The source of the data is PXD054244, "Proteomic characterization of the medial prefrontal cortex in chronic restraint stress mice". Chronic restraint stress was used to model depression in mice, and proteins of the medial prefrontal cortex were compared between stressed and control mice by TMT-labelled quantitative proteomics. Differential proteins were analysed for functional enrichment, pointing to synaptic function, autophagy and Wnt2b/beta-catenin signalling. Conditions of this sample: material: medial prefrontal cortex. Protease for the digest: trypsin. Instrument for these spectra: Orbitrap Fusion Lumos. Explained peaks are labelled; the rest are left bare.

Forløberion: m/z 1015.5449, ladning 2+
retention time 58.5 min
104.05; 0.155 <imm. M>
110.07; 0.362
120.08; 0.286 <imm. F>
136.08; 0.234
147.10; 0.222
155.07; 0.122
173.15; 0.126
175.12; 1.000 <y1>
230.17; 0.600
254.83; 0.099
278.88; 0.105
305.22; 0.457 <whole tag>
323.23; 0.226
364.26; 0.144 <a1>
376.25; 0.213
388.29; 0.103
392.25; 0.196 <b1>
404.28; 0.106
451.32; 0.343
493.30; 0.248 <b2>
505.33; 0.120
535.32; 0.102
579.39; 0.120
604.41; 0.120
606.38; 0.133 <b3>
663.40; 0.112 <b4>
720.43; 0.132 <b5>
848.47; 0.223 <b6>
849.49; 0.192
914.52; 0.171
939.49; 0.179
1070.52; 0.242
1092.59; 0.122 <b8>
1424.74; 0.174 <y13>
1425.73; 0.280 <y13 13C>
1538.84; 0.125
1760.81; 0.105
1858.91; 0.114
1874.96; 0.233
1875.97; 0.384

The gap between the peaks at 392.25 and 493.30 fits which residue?
Gap: 101.05 | Match: threonine (T) | Residue mass: 101.05

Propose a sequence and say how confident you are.
[TMTpro]-STIGGQIMFLTGMVDR
Confidence: near certain

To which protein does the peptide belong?
Eukaryotic peptide chain release factor GTP-binding subunit ERF3B (Gspt2, Q149F3), residues 221 to 236.